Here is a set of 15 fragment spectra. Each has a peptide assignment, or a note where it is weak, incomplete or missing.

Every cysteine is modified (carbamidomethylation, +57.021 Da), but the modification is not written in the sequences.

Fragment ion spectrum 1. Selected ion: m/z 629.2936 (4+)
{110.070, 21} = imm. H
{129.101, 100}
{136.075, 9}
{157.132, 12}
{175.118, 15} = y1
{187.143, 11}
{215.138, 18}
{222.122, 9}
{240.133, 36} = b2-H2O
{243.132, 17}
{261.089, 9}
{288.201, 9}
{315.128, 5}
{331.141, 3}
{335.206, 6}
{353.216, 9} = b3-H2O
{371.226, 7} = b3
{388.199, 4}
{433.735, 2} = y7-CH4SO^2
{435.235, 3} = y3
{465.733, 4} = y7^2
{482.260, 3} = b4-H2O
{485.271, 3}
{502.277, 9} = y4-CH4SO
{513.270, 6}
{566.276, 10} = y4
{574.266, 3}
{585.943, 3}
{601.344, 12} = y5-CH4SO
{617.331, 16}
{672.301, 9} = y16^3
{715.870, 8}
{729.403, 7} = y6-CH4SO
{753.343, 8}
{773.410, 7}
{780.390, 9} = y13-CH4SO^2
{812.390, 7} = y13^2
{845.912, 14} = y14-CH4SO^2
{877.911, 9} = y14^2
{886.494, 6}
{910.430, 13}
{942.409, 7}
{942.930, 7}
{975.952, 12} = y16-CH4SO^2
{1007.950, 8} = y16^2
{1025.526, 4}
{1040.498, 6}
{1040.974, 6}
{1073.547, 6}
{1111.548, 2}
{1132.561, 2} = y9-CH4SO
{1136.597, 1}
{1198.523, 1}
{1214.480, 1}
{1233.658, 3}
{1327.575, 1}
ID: EKLEMEMEAARHEHQVMLM(+15.99)R [moderate, 75%]; alternatively EKLEMEMEAARHEHQVM(+15.99)LMR [very low, 15%]
Source protein: Non-POU domain-containing octamer-binding protein (NONO, Q15233) | Measured neutral mass: 2513.145 Da

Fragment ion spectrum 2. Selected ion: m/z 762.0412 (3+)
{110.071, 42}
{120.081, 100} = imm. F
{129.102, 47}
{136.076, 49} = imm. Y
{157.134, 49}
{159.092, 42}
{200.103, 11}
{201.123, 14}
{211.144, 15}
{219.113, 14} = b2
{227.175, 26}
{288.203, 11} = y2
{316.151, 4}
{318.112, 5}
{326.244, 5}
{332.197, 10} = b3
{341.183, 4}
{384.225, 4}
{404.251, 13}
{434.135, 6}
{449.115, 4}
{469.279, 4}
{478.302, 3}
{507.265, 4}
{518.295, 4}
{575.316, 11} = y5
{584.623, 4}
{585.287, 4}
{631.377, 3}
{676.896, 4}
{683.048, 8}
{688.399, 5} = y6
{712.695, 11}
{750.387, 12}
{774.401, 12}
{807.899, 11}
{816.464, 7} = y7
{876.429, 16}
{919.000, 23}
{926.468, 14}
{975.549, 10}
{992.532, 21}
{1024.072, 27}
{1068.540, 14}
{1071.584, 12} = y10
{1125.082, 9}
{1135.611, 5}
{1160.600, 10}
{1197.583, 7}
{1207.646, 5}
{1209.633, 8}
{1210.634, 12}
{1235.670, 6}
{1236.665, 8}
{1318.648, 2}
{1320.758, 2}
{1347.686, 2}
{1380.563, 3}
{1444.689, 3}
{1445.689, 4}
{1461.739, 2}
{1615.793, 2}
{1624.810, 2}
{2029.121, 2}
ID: AFLVGMYGQMDPSAQISEALR [high, 90%]
Modifications: none | Source protein: Integrator complex subunit 1 (INTS1, Q8N201) | Measured neutral mass: 2283.102 Da | Order taken from the database: A1-F2, V4-D11, P12-A14, S17-A19, L20-R21

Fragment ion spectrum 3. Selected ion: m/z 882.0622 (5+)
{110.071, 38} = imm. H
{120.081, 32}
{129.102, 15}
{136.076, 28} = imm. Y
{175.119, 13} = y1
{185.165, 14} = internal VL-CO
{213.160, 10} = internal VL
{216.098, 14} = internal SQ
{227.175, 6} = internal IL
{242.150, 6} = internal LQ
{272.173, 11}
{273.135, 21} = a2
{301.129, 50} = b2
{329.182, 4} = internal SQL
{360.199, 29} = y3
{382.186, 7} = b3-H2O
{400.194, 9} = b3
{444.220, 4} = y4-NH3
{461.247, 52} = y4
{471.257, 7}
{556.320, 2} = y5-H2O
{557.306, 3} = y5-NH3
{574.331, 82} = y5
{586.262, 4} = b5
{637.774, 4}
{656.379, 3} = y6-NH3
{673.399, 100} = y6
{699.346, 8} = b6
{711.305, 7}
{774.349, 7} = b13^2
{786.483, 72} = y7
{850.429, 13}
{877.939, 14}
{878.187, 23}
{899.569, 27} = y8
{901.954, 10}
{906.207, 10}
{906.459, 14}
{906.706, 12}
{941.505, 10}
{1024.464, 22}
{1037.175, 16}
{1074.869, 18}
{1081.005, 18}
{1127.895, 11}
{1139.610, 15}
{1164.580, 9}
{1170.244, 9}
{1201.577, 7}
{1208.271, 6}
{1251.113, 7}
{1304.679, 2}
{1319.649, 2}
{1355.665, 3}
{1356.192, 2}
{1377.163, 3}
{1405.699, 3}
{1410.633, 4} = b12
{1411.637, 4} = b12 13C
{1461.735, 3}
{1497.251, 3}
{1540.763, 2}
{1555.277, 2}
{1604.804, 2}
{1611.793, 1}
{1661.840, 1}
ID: HYVGELYNYGVDHLGEEAILQVHDKEVLASQLLVLTGQR [high, 90%]
Modifications: none | Source protein: Rab3 GTPase-activating protein non-catalytic subunit (RAB3GAP2, Q9H2M9) | Measured neutral mass: 4405.275 Da | Order taken from the database: H1-Y2, G4-E5, Y7-D12, L14-Q31, G37-Q38

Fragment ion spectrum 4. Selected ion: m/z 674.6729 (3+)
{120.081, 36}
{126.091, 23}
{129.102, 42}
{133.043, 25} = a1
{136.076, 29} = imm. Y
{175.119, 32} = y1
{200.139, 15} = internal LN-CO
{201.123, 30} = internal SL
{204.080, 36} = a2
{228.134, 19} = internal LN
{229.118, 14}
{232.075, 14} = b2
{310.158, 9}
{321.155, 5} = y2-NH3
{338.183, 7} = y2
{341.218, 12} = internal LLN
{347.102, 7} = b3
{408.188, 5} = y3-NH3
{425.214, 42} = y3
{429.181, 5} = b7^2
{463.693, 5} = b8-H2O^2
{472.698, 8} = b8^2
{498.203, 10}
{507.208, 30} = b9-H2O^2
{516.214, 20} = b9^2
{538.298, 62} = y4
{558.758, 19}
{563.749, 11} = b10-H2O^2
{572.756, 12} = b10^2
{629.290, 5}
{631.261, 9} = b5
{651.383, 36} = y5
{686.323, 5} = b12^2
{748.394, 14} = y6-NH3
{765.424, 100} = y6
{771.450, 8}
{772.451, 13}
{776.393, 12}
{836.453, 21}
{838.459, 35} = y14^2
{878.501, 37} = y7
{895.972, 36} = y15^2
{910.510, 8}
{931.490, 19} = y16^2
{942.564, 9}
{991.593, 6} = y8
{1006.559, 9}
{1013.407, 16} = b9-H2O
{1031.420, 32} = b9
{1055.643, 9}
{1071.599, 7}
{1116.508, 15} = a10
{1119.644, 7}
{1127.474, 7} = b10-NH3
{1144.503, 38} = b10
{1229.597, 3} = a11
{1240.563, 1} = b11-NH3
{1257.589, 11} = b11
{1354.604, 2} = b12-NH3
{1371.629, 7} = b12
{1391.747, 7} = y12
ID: CADQRPESSLLNLISYR [very high, 99%]
Modifications: only the fixed ones | Source protein: Tuberin (TSC2, P49815) | Measured neutral mass: 2020.997 Da | Order taken from the database: Q4-R5, P6-E7

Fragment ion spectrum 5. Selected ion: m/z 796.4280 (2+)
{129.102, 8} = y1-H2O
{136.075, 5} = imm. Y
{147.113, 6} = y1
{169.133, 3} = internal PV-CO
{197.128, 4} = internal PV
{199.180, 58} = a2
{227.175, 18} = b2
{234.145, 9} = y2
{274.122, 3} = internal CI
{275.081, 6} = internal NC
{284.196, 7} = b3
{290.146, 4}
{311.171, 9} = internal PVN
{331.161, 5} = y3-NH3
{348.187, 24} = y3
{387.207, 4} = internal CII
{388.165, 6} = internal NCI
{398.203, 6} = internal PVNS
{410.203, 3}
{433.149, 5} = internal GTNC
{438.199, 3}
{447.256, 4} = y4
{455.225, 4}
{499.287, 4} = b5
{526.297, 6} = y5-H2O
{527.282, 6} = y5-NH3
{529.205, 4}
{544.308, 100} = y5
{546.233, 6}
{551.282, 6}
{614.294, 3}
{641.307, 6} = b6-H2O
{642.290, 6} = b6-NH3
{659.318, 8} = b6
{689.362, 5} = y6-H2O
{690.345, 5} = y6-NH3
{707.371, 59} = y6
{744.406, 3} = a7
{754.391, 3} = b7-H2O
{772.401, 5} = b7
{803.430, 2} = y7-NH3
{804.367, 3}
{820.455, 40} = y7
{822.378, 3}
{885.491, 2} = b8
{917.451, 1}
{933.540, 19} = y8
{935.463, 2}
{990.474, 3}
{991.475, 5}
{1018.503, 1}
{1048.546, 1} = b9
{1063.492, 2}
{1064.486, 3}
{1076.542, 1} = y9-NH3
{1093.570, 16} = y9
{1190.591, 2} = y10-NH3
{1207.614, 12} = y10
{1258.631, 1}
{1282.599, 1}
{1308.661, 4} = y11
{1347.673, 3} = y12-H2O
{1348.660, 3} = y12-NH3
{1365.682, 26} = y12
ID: LIGTNCIIYPVNSK [very high, 99%]
Modifications: only the fixed ones | Source protein: (E3-independent) E2 ubiquitin-conjugating enzyme (UBE2O, Q9C0C9) | Measured neutral mass: 1590.841 Da | Order taken from the database: none

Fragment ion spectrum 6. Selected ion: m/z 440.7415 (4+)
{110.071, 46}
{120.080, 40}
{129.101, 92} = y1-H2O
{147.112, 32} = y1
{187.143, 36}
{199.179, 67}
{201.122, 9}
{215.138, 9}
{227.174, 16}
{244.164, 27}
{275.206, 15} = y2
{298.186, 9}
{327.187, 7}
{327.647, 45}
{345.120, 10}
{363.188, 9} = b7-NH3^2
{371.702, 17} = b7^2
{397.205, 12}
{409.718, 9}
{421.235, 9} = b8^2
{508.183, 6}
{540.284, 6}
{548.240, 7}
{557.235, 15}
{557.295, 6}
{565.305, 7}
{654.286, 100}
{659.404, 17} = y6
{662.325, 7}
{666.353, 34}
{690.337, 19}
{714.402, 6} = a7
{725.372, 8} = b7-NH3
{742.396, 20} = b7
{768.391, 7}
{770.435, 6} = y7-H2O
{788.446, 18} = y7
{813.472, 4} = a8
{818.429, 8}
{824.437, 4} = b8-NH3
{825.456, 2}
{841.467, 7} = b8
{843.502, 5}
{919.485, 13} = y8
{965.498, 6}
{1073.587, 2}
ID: KRPASMAVMEGDLVKK [high, 90%]
Modifications: none | Source protein: Rho GTPase-activating protein 17 (ARHGAP17, Q68EM7) | Measured neutral mass: 1758.937 Da | Order taken from the database: K1-A7, G11-V14

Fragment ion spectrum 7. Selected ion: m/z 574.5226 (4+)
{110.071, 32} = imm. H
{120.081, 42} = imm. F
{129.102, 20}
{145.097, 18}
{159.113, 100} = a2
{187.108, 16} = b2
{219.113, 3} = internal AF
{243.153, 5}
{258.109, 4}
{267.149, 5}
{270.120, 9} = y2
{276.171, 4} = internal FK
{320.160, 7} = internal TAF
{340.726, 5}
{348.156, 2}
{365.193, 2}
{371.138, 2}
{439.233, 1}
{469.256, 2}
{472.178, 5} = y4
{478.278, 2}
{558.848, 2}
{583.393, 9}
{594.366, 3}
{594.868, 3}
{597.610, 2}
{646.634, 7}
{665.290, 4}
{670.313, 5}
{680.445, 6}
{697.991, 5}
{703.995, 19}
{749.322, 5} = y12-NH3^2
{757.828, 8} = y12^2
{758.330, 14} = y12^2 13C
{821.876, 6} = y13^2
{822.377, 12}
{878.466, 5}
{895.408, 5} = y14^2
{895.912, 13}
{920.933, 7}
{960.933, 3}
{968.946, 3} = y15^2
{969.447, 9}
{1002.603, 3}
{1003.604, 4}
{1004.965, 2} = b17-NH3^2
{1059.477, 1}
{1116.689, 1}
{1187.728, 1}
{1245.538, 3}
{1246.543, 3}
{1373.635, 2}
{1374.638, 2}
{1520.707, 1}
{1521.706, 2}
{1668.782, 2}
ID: SVTAFFKWLREAEEESDHN [high, 90%]
Modifications: none | Source protein: Eukaryotic translation initiation factor 4 gamma 1 (EIF4G1, Q04637) | Measured neutral mass: 2294.061 Da | Order taken from the database: S1-V2, T3-A4, W8-E15, S16-D17, H18-N19

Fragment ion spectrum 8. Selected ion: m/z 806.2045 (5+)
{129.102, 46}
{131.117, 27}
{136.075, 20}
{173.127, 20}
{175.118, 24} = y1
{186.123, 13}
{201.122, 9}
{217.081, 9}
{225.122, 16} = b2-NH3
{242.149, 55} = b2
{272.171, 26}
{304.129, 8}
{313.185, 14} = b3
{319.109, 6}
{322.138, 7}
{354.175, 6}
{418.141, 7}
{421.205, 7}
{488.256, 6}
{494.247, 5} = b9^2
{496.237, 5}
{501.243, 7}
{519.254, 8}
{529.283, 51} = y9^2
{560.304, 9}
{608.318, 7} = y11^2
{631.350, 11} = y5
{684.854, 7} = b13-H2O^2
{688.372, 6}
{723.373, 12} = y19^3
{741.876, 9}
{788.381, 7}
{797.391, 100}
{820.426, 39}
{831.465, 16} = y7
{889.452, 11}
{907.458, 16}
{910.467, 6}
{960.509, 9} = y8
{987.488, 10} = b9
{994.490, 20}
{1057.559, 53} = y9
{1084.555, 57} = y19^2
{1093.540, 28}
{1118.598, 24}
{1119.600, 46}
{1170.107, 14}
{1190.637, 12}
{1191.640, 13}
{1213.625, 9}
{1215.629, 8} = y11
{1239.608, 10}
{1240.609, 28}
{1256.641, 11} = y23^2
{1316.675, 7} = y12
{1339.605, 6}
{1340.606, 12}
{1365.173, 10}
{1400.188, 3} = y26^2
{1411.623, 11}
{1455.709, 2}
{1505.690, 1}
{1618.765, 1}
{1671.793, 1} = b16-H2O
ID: IQAESGCKIQIASESSGIPERPCVLTGTPESIEQAKR [high, 90%]
Modifications: only the fixed ones | Source protein: Far upstream element-binding protein 3 (FUBP3, Q96I24) | Measured neutral mass: 4025.986 Da | Order taken from the database: I1-Q2, E4-I9, Q10-I11, A12-E14, S15-I18, P19-L25, G27-T28, S31-I32, E33-K36

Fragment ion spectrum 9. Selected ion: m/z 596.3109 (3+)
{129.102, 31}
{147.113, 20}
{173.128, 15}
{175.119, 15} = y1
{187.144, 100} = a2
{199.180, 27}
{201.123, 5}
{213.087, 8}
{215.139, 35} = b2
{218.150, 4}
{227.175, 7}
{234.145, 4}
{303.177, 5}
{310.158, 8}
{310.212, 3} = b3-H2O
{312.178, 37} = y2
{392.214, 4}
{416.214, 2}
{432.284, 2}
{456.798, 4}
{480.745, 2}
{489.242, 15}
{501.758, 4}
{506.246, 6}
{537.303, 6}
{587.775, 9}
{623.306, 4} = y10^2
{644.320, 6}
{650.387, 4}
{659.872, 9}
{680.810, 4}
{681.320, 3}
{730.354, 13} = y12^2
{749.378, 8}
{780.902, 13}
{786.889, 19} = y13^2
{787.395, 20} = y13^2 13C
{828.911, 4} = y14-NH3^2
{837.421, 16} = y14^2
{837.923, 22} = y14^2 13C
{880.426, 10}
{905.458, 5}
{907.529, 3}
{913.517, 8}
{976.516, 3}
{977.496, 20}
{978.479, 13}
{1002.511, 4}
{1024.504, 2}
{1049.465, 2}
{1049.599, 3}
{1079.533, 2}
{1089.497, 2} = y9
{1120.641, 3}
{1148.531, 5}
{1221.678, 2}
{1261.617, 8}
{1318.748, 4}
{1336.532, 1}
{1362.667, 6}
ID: ITIVDRFLNSSNDHR [very high, 99%]
Modifications: none | Source protein: Activating signal cointegrator 1 complex subunit 3 (ASCC3, Q8N3C0) | Measured neutral mass: 1785.911 Da | Order taken from the database: V4-D5, F7-D13

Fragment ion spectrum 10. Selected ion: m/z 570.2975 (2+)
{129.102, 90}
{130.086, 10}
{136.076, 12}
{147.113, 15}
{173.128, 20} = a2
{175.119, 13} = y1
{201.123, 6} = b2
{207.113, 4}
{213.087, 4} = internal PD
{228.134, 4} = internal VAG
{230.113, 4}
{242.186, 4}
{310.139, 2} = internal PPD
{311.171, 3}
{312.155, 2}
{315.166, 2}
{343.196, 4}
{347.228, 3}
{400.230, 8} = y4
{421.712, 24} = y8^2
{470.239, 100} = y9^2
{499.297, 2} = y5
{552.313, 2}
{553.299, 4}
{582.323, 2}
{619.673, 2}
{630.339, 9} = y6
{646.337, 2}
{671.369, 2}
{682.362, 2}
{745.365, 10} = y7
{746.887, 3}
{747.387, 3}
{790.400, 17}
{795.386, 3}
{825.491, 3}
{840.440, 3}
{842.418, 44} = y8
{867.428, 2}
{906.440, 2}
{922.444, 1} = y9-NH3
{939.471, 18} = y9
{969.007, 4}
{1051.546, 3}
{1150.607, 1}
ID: SLPPDMVAGPR [very high, 99%]
Modifications: none | Source protein: Tyrosine-protein phosphatase non-receptor type 23 (PTPN23, Q9H3S7) | Measured neutral mass: 1138.580 Da | Order taken from the database: S1-L2, A8-P10

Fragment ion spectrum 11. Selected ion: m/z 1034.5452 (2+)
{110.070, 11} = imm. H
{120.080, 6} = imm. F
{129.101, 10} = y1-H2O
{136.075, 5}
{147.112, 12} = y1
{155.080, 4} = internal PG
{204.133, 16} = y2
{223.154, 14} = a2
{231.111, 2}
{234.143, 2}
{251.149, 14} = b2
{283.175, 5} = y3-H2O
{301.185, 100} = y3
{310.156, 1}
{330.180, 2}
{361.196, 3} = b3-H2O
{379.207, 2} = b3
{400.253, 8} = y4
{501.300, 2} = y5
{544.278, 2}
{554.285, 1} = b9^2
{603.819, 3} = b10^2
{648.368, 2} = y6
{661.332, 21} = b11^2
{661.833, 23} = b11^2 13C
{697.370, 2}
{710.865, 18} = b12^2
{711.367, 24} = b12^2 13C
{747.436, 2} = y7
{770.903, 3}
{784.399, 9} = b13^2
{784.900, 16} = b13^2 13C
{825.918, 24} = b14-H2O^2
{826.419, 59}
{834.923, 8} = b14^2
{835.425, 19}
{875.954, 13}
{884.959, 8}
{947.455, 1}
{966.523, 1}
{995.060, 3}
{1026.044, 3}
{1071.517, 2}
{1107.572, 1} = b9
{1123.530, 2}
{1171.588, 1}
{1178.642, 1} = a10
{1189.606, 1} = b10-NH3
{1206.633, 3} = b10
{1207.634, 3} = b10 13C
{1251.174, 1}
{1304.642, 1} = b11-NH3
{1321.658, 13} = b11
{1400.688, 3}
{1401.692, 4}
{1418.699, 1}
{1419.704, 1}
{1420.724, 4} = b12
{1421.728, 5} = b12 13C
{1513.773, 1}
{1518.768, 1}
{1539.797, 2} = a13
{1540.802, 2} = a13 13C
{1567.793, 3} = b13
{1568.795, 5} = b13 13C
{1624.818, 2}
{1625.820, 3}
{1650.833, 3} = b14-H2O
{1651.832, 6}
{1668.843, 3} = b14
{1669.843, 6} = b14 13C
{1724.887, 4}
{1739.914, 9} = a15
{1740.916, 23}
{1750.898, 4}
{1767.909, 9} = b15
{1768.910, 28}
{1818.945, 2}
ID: HIQTLRDWGVDVFTVPGK [very high, 99%]
Modifications: none | Source protein: Bifunctional ligase/repressor BirA (birA, P06709) | Measured neutral mass: 2067.076 Da | Order taken from the database: H1-I2, T4-G9

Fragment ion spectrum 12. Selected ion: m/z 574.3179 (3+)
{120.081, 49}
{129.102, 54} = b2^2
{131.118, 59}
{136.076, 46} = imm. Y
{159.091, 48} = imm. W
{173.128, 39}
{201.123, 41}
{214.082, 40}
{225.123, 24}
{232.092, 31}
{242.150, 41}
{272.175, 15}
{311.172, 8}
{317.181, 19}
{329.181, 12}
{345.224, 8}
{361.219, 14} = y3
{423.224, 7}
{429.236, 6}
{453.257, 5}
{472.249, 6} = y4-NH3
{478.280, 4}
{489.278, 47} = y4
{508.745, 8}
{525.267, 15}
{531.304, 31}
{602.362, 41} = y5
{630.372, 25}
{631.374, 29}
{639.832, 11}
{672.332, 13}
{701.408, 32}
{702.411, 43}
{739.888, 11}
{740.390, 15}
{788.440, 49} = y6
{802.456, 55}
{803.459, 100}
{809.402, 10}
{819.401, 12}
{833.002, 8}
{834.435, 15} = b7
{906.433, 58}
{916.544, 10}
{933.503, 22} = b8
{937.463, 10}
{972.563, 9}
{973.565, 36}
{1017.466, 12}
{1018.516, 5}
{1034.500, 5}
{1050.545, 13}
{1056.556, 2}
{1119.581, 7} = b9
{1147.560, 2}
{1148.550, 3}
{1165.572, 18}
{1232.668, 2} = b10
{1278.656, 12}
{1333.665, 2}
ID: KKDLYDAVWIQVSR [high, 90%]
Modifications: none | Source protein: Ubiquitin carboxyl-terminal hydrolase 32 (USP32, Q8NFA0) | Measured neutral mass: 1719.932 Da | Order taken from the database: D3-A7, V12-R14

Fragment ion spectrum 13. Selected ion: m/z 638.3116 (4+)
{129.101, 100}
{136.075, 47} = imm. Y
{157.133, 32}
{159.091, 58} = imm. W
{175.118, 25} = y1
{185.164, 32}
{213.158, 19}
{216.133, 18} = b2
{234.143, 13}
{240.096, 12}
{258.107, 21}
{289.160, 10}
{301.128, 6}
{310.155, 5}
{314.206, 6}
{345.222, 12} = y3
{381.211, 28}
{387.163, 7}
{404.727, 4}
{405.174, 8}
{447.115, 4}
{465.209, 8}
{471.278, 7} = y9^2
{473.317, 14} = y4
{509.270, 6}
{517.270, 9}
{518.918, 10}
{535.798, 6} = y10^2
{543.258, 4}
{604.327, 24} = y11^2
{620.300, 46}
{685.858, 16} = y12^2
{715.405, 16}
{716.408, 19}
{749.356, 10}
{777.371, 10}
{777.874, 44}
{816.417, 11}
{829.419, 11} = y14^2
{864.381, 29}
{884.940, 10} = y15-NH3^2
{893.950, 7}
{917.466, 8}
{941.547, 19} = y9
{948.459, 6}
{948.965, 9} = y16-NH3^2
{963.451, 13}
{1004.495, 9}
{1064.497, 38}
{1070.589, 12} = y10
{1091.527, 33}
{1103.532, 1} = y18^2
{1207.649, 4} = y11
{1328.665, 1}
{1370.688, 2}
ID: SKEEYQQTWYHEGPNSLKVAR [high, 90%]
Modifications: none | Source protein: U4/U6 small nuclear ribonucleoprotein Prp4 (PRPF4, O43172) | Measured neutral mass: 2549.217 Da | Order taken from the database: S1-K2, E4-Q7, T8-W9, G13-L17, V19-A20

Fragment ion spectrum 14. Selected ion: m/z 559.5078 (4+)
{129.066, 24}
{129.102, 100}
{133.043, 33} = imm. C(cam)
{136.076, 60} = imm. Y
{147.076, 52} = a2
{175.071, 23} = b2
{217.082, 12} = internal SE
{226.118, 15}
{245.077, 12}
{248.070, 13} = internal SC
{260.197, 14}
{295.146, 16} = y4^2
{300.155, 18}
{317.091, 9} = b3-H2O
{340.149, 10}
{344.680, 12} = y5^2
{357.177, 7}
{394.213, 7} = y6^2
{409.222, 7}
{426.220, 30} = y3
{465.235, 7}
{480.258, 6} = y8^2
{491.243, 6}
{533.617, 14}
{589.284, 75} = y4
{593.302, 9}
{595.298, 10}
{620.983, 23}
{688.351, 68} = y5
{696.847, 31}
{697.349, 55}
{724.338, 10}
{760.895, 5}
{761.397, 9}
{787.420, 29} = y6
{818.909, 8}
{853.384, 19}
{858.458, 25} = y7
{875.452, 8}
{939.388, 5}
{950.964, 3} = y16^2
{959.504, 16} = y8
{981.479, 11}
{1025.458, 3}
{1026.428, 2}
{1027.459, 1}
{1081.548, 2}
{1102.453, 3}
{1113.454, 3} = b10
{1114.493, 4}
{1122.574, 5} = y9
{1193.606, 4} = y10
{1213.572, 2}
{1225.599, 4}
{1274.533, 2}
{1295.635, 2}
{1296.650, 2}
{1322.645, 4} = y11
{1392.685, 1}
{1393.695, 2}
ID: SSCSEFSKEAYTAVVYHNR [very high, 99%]
Modifications: only the fixed ones | Source protein: Dedicator of cytokinesis protein 7 (DOCK7, Q96N67) | Measured neutral mass: 2234.002 Da | Order taken from the database: S4-K8, H17-R19

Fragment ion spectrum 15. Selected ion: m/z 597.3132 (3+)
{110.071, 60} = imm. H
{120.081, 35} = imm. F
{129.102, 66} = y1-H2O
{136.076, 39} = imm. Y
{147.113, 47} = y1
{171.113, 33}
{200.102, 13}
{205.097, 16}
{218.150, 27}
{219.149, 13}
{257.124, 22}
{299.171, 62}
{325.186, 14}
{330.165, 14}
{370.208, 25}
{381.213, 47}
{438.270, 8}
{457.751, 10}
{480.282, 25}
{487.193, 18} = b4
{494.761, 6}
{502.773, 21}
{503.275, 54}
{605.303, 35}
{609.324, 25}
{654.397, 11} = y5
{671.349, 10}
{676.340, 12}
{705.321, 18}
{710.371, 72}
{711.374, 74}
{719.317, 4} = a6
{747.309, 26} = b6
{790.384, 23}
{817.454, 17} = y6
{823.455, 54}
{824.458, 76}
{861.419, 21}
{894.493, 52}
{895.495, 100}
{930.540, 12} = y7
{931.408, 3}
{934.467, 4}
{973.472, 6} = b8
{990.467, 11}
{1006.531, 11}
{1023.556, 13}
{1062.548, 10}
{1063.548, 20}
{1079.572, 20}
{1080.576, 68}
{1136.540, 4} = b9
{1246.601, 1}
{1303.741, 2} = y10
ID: HFDSPYLLYHEKIK [high, 90%]
Modifications: none | Source protein: Putative ATP-dependent RNA helicase DHX57 (DHX57, Q6P158) | Measured neutral mass: 1788.918 Da | Order taken from the database: H1-S4, P5-Y6, H10-I13

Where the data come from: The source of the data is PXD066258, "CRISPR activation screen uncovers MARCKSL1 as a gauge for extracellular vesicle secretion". The origin of the sample is Homo sapiens. Enzymatic digestion was performed using trypsin. Tandem mass spectra were obtained by HCD.